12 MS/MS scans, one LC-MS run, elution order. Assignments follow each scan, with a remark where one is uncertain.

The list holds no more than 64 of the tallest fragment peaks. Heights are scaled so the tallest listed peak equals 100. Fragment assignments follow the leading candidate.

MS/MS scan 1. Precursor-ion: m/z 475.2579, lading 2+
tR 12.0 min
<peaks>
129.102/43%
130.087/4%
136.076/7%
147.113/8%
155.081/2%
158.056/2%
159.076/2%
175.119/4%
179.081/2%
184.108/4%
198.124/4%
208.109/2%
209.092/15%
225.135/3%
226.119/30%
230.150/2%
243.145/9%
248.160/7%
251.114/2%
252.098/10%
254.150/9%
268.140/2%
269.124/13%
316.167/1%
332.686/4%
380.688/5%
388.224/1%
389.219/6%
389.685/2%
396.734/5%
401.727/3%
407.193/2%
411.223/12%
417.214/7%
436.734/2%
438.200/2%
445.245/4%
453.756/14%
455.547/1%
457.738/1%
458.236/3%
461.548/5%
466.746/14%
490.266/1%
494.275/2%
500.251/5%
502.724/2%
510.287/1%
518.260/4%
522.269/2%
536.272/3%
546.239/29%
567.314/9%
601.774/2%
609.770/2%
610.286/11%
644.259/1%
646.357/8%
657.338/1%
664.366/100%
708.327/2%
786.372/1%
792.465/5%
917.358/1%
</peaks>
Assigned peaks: {"147.113": "y_1 +K", "248.160": "y_2 +T", "411.223": "y_3 +Y", "510.287": "y_4 +V", "567.314": "y_5 +G", "664.366": "y_6 +P", "332.686": "y_6++", "792.465": "y_7 +K", "396.734": "y_7++", "158.056": "b_1 +[+43.0058]-N", "129.102": "y_1-H2O", "130.087": "y_1-NH3", "230.150": "y_2-H2O", "646.357": "y_6-H2O", "388.224": "y_7-NH3++", "268.140": "b_2-H2O", "269.124": "b_2-NH3", "522.269": "b_5-NH3", "786.372": "b_7-NH3", "466.746": "precursor-NH3++", "155.081": "int(PG)", "254.150": "int(PGV)", "417.214": "int(PGVY)", "518.260": "int(PGVYT)", "136.076": "immonium Y"}
Best candidate: [+43.0058]-NKPGVYTK, probability 90%
Modifications: carbamylation on the N-terminus; Mass error: -1.7 ppm; Bond coverage: 7 of 7; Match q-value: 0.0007

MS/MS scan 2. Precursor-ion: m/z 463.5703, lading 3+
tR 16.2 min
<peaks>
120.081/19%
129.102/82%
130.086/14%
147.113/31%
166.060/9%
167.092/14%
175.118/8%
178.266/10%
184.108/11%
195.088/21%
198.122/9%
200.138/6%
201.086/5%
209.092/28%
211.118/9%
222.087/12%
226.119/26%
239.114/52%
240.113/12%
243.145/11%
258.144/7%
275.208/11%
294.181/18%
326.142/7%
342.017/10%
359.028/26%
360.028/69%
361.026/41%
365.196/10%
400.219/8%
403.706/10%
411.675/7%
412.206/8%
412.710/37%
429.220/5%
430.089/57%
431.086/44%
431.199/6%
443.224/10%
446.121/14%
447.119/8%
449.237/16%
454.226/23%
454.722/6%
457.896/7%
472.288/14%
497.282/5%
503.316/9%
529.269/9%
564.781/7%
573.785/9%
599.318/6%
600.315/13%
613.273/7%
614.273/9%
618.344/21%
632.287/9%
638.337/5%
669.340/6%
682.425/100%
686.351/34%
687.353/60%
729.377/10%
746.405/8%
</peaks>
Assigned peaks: {"147.113": "y_1 +K", "275.208": "y_2 +K", "503.316": "y_4 +VE", "618.344": "y_5 +D", "746.405": "y_6 +Q", "573.785": "y_10++", "243.145": "b_2 +AK[+43.0058]", "443.224": "b_4 +EA", "129.102": "y_1-H2O", "130.086": "y_1-NH3", "729.377": "y_6-NH3", "365.196": "y_6-NH3++", "429.220": "y_7-H2O++", "564.781": "y_10-H2O++", "226.119": "b_2-NH3", "457.896": "precursor-NH3+++"}
Best candidate: AK[+43.0058]EAAEQDVEKK, probability 55%; or [+43.0058]-AKEAAEQDVEKK, probability 30%
Too few site-determining ions to place the modification firmly.

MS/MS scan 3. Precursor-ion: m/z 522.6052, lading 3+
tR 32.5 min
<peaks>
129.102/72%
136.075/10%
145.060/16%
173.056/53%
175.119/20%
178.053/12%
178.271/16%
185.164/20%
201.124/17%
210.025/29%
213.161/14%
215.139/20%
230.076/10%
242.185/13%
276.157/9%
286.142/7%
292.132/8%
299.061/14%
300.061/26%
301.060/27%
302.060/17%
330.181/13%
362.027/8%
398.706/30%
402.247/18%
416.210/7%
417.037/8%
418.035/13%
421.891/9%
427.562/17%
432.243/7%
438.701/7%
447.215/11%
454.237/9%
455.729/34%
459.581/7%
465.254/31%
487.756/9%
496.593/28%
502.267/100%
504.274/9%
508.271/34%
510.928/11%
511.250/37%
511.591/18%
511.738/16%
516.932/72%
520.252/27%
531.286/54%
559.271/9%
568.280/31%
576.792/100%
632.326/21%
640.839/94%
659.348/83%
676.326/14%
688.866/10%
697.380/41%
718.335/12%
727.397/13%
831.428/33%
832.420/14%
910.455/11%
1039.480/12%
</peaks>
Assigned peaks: {"175.119": "y_1 +R", "402.247": "y_3 +NL", "531.286": "y_4 +E", "659.348": "y_5 +Q", "330.181": "y_5++", "398.706": "y_6++ +H", "910.455": "y_7 +N", "455.729": "y_7++", "1039.480": "y_8 +E", "520.252": "y_8++", "576.792": "y_9++ +L", "640.839": "y_10++ +K", "427.562": "y_10+++", "697.380": "y_11++ +L", "465.254": "y_11+++", "173.056": "b_1 +[+43.0058]-E", "286.142": "b_2 +L", "454.237": "b_7++", "447.215": "y_7-NH3++", "511.250": "y_8-H2O++", "511.738": "y_8-NH3++", "568.280": "y_9-NH3++", "632.326": "y_10-NH3++", "688.866": "y_11-NH3++", "145.060": "a_1", "516.932": "precursor-NH3+++", "242.185": "int(LK)"}
Best candidate: [+43.0058]-ELKLENHQENLR, probability 85%
Modifications: carbamylation on the N-terminus; Mass error: -1.3 ppm; Bond coverage: 10 of 11; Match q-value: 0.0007

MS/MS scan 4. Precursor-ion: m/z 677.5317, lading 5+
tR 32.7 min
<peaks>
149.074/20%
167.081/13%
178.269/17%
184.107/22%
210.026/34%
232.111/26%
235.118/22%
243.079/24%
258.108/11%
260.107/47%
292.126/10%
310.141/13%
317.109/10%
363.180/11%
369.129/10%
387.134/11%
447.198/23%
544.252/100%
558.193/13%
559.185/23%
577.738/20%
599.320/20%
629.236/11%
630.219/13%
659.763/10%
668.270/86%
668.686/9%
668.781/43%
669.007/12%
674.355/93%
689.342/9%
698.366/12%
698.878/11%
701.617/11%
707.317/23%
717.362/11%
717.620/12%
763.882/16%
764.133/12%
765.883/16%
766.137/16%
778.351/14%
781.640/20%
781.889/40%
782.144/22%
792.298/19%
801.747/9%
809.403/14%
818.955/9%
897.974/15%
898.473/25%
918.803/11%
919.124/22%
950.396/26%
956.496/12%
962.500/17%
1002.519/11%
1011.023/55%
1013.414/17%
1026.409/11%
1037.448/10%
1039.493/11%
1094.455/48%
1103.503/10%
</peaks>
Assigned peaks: {"698.366": "y_11++", "818.955": "y_13++ +QL", "897.974": "y_15++ +GT", "962.500": "y_16++ +E", "1011.023": "y_17++ +P", "674.355": "y_17+++", "260.107": "b_2 +MQ", "1002.519": "y_17-NH3++", "243.079": "b_2-NH3", "232.111": "a_2", "258.108": "int(AGE)", "898.473": "y_15++ isotope"}
Best candidate: MQAGEIGEM[+15.9949]KDGVPEGTQLQAHRNPTYRPR as its M+1 isotope, probability 60%

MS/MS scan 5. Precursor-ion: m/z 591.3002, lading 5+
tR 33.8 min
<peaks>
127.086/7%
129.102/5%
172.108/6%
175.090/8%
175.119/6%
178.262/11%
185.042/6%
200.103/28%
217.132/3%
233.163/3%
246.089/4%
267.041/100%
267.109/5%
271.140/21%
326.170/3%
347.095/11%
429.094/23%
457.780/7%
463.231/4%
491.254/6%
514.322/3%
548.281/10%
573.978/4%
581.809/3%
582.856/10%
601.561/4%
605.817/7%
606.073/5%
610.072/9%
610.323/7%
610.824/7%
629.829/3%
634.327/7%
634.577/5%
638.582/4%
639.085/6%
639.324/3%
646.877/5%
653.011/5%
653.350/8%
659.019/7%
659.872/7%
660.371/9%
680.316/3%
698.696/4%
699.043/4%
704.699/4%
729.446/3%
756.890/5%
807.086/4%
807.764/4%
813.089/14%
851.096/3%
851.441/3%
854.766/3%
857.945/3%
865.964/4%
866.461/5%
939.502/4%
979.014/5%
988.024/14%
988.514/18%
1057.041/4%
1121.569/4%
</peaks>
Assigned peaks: {"175.119": "y_1 +R", "729.446": "y_6", "457.780": "y_8++ +GK", "514.322": "y_9++ +I", "582.856": "y_10++ +H", "646.877": "y_11++ +Q", "865.964": "y_16++", "939.502": "y_17++ +F", "988.024": "y_18++ +P", "659.019": "y_18+++", "704.699": "y_19+++ +H", "813.089": "y_22+++ +PVE", "851.096": "y_23+++ +N", "200.103": "b_2 +[+43.0058]-GV", "271.140": "b_3 +A", "680.316": "b_19+++", "979.014": "y_18-H2O++", "172.108": "a_2", "326.170": "int(PVE)", "463.231": "int(PVEH)", "866.461": "y_16++ isotope"}
Best candidate: [+43.0058]-GVAMNPVEHPFGGGNH[+15.9949]QHIGKPSTIRR, probability 35%

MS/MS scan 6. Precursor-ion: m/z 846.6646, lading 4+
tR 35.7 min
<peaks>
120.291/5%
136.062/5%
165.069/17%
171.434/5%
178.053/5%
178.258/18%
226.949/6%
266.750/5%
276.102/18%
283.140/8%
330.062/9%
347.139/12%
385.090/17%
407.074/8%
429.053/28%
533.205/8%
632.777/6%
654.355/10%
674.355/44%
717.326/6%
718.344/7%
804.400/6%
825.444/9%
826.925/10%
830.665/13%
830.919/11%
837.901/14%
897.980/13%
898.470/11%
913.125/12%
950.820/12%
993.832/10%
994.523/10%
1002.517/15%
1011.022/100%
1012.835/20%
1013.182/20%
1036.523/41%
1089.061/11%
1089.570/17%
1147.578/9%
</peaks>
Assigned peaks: {"897.980": "y_15++", "1011.022": "y_17++ +PE", "674.355": "y_17+++", "1089.061": "y_19++ +GV", "913.125": "y_24+++", "950.820": "y_25+++ +I", "993.832": "y_26+++ +E", "1012.835": "y_27+++ +G", "1036.523": "y_28+++ +A", "276.102": "b_2 +M[+15.9949]Q", "347.139": "b_3 +A", "533.205": "b_5 +GE", "1002.517": "y_17-NH3++", "283.140": "b_3-CH4SO", "1089.570": "y_19++ isotope"}
Best candidate: M[+15.9949]QAGEIGEMKDGVPEGTQLQAHRNPTYRPR as its M+1 isotope, probability 90%
Modifications: oxidation on M1; Bond coverage: 8 of 29; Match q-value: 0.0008

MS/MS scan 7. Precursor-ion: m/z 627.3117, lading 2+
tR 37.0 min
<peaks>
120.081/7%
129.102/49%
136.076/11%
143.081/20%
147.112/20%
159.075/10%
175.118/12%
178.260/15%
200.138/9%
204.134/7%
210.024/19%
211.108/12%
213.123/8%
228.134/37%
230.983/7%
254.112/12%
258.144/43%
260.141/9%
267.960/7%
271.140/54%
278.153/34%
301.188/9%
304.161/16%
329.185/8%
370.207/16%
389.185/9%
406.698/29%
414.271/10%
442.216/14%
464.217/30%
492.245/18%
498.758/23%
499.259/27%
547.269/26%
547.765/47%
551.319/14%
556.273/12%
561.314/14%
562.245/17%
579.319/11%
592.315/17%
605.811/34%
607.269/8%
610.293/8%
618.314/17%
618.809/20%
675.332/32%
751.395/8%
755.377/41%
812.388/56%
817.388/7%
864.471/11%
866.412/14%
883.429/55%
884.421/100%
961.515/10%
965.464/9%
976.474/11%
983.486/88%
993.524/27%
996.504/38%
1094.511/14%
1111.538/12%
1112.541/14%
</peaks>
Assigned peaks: {"147.112": "y_1 +K", "278.153": "y_2 +M", "464.217": "y_4 +GE", "592.315": "y_5 +K", "755.377": "y_6 +Y", "884.421": "y_7 +E", "983.486": "y_8 +V", "492.245": "y_8++", "1111.538": "y_9 +Q", "556.273": "y_9++", "143.081": "b_1 +[+43.0058]-V", "271.140": "b_2 +Q", "370.207": "b_3 +V", "499.259": "b_4 +E", "976.474": "b_8", "129.102": "y_1-H2O", "260.141": "y_2-H2O", "389.185": "y_3-H2O", "866.412": "y_7-H2O", "965.464": "y_8-H2O", "1094.511": "y_9-NH3", "547.269": "y_9-H2O++", "547.765": "y_9-NH3++", "254.112": "b_2-NH3", "618.314": "precursor-H2O++", "618.809": "precursor-NH3++", "200.138": "int(QV-CO)", "228.134": "int(QV)", "136.076": "immonium Y", "1112.541": "y_9 isotope"}
Best candidate: [+43.0058]-VQVEYKGEMK, probability 85%
Modifications: carbamylation on the N-terminus; Mass error: -2.7 ppm; Bond coverage: 8 of 9; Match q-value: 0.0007

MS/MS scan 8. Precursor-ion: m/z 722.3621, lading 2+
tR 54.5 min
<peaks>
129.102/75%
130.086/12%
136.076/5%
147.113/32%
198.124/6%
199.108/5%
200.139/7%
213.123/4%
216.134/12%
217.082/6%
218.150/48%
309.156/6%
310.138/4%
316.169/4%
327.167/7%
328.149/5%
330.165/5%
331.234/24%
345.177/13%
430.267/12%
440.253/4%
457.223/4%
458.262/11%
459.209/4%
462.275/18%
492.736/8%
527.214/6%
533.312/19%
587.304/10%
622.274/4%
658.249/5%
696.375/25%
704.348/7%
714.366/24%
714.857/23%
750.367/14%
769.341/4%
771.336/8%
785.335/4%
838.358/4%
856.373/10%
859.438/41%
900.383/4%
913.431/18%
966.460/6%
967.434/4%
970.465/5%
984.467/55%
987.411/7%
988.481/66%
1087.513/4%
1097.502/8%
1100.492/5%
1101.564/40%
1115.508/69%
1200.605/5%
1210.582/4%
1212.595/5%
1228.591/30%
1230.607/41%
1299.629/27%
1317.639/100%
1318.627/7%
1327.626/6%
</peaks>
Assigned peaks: -
Best candidate: no confident match

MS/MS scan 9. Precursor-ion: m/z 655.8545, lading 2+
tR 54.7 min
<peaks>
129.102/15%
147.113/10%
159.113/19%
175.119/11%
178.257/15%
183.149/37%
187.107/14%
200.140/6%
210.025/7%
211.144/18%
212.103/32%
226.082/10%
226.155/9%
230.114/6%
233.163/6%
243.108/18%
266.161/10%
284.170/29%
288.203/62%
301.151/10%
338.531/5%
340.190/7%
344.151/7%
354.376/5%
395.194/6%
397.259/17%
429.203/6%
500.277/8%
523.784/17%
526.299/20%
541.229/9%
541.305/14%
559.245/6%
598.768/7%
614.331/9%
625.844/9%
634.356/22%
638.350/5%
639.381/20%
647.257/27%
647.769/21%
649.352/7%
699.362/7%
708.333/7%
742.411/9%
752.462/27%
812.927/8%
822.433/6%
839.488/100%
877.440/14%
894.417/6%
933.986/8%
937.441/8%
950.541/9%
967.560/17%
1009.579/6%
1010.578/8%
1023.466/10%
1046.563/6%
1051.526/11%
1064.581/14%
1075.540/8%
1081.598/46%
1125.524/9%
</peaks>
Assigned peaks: {"147.113": "y_1 +K", "284.170": "y_2 +H", "397.259": "y_3 +L", "526.299": "y_4 +E", "639.381": "y_5 +L", "752.462": "y_6 +L", "839.488": "y_7 +S", "967.560": "y_8 +Q", "1081.598": "y_9 +N", "541.305": "y_9++", "230.114": "b_2 +[+43.0058]-SV", "344.151": "b_3 +N", "559.245": "b_5 +QS", "129.102": "y_1-H2O", "266.161": "y_2-H2O", "950.541": "y_8-NH3", "1064.581": "y_9-NH3", "212.103": "b_2-H2O", "541.229": "b_5-H2O", "243.108": "int(NQ)"}
Best candidate: [+43.0058]-SVNQSLLELHK, probability 85%
Modifications: carbamylation on the N-terminus; Mass error: -3.5 ppm; Bond coverage: 9 of 10; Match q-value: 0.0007

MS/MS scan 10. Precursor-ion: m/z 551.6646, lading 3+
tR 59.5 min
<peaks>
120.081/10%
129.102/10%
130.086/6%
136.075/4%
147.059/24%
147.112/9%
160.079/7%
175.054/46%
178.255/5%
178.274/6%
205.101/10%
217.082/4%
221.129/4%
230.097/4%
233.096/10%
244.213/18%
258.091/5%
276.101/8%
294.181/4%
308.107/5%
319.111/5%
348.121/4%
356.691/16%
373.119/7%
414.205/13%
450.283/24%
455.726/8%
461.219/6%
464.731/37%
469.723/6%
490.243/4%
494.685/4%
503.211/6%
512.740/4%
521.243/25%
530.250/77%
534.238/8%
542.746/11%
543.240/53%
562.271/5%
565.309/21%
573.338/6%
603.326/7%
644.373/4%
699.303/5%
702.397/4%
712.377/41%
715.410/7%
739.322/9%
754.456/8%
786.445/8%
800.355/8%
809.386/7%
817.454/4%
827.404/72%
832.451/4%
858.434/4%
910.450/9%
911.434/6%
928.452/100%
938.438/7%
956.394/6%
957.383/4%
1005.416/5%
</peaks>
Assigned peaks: {"147.112": "y_1 +K", "573.338": "y_7", "644.373": "y_8 +A", "715.410": "y_9 +A", "786.445": "y_10 +A", "754.456": "b_8", "129.102": "y_1-H2O", "130.086": "y_1-NH3"}
Best candidate: K[+43.0058]AAVAKAAIAAAAAAAAAK, probability 40%

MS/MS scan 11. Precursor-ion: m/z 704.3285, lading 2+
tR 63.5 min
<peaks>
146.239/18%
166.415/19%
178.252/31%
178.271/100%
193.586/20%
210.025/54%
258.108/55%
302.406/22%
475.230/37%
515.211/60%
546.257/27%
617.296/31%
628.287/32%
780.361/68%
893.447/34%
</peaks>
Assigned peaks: {"475.230": "y_4", "546.257": "y_5 +A", "617.296": "y_6 +A", "780.361": "y_7 +Y", "893.447": "y_8 +L", "258.108": "b_2 +[+43.0058]-DV", "515.211": "b_4 +QE", "628.287": "b_5 +L"}
Best candidate: [+43.0058]-DVQELYAAGENR, probability 85%
Modifications: carbamylation on the N-terminus; Mass error: -0.1 ppm; Bond coverage: 6 of 11; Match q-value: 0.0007

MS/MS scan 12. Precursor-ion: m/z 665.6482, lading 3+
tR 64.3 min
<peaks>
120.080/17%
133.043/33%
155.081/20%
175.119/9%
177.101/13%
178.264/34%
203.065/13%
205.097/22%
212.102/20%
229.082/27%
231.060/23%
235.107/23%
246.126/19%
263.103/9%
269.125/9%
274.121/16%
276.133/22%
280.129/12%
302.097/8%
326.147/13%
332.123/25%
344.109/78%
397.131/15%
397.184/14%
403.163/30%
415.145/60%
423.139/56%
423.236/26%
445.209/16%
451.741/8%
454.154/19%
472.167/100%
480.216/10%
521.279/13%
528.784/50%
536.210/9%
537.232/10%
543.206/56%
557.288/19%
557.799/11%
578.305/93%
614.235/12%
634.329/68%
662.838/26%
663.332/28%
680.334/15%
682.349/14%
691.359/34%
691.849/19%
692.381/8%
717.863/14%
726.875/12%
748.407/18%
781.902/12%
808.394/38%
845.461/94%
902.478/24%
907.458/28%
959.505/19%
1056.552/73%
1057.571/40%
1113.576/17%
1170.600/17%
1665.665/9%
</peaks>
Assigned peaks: {"175.119": "y_1 +R", "212.102": "b_3 +GGP", "269.125": "b_4 +G", "326.147": "b_5 +G", "480.216": "b_7 +PG", "537.232": "b_8 +G"}
Best candidate: GGPGGPGGPGGPMGRMGGRGGDR as its M+1 isotope, probability 60%

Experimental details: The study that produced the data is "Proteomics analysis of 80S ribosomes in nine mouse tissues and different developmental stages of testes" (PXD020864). The sample is from Mus musculus. Recorded for this sample: material: testis; time: adult; extract: 80S ribosome (monosome) proteins. For digestion, trypsin was used. The instrument in this experiment was Orbitrap Fusion Lumos; ions were fragmented by HCD.